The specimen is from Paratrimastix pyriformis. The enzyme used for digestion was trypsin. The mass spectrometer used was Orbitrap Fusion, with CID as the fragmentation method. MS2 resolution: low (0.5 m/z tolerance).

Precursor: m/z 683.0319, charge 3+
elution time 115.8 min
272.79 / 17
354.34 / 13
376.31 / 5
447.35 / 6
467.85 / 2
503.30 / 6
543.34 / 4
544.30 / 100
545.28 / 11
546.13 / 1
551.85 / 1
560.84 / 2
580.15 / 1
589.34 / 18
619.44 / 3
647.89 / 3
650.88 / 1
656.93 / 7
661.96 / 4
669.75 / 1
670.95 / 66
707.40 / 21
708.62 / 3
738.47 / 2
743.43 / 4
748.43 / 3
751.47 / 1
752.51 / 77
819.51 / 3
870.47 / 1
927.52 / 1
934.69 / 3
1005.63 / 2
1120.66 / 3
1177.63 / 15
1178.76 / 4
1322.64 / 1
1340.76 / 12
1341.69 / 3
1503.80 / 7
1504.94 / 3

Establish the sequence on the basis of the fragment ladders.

The precursor, m/z 683.0319 with charge state 3+, has neutral mass 2046.074 Da.

Reading the y ions from the C-terminus, with water plus a proton (19.018) as the start:
y1 376.31: +357.29 = K(+229.16)
y2 447.35: +71.04 = A
y3 544.30: +96.95 = P
y4 707.40: +163.10 = Y
y5 870.47: +163.07 = Y
y6 927.52: +57.05 = G
Delta (MH+ - last y): 1119.56 = a gap, not read here

b series | from N-terminus | start H+ (1.007):
b ion 619.44: +618.43 = a gap, not read here
b ion 748.43: +128.99 = E
b ion 819.51: +71.08 = A
b ion 934.69: +115.18 = D
b ion 1005.63: +70.94 = A
b ion 1120.66: +115.03 = D
b ion 1177.63: +56.97 = G
b ion 1340.76: +163.13 = Y
b ion 1503.80: +163.04 = Y
From the end of the b ladder to the whole peptide (MH+, less water): 525.27 = a gap, not read here

Combined: [618.43 Da]EADADGYYPAK[+229.1629]. These steps give only the mass of each gap.

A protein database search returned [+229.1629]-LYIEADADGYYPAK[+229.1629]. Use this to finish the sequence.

- [+229.1629]-LYI: calculated 618.394, observed 618.43
The peptide's calculated mass is 2046.072 Da.

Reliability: 99%
Annotated peaks: 272.79 is y_3^2+, 354.34 is y_4^2+, 376.31 is y_1, 447.35 is y_2, 467.85 is b_6^2+, 503.30 is b_7^2+, 544.30 is y_3, 545.28 is y_3 iso1, 560.84 is b_8^2+, 589.34 is b_9^2+, 619.44 is b_3, 661.96 is b_10-18^2+, 670.95 is b_10^2+, 707.40 is y_4, 743.43 is b_11-18^2+, 748.43 is b_4, 752.51 is b_11^2+, 819.51 is b_5, 870.47 is y_5, 927.52 is y_6, 934.69 is b_6, 1005.63 is b_7, 1120.66 is b_8, 1177.63 is b_9, 1178.76 is b_9 iso1, 1340.76 is b_10, 1341.69 is b_10 iso1, 1503.80 is b_11, 1504.94 is b_11 iso1